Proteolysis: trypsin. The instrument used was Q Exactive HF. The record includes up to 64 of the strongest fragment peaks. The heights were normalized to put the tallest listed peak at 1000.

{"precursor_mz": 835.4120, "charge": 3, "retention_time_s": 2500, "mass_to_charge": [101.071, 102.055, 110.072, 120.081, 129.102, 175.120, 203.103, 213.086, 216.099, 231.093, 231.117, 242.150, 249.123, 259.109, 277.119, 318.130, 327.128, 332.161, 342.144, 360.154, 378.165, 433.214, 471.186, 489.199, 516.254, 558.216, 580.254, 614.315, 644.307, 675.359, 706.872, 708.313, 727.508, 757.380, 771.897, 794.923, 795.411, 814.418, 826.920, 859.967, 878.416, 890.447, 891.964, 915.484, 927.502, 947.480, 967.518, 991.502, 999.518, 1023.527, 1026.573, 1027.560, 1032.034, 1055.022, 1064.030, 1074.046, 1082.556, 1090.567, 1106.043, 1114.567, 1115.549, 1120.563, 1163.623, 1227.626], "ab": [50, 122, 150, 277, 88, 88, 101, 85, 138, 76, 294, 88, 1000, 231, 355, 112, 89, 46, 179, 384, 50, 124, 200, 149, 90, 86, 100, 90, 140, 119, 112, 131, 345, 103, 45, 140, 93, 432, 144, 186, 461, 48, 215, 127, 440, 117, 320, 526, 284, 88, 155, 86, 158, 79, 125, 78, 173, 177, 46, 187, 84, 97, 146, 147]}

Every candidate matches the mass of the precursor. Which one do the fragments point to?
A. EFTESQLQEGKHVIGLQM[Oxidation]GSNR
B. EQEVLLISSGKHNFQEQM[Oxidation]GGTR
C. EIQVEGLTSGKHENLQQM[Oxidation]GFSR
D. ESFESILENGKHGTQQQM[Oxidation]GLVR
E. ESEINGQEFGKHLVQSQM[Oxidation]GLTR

Chosen: A (EFTESQLQEGKHVIGLQM[Oxidation]GSNR). How many b and y ions match? 17 for A, 2 for B, 1 for C, 1 for D and 2 for E.

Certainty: near certain, 99%
Annotation: y1 at 175.12, y4 at 433.21, y5 at 580.25, y6 at 708.31, y8 at 878.42, y9 at 991.50, y10 at 1090.57, y11 at 1227.63, y11(2+) at 614.32, y13(2+) at 706.87, y16(2+) at 891.96, y18(2+) at 999.52, y19(2+) at 1064.03, y20(2+) at 1114.57, b2 at 277.12, b3 at 378.17, b13(2+) at 757.38, y5-64 at 516.25, y8-64 at 814.42, y9-64 at 927.50, y10-64 at 1026.57, y11-64 at 1163.62, y15-17(2+) at 826.92, y16-64(2+) at 859.97, y17-17(2+) at 947.48, y18-64(2+) at 967.52, y19-64(2+) at 1032.03, y19-18(2+) at 1055.02, y20-64(2+) at 1082.56, y20-17(2+) at 1106.04, b2-18 at 259.11, b3-18 at 360.15, b4-18 at 489.20, b16-17(2+) at 890.45, a1 at 102.06, a2 at 249.12, SQ internal at 216.10, QL internal at 242.15, TES internal at 318.13, imm. Q at 101.07, imm. H at 110.07, imm. F at 120.08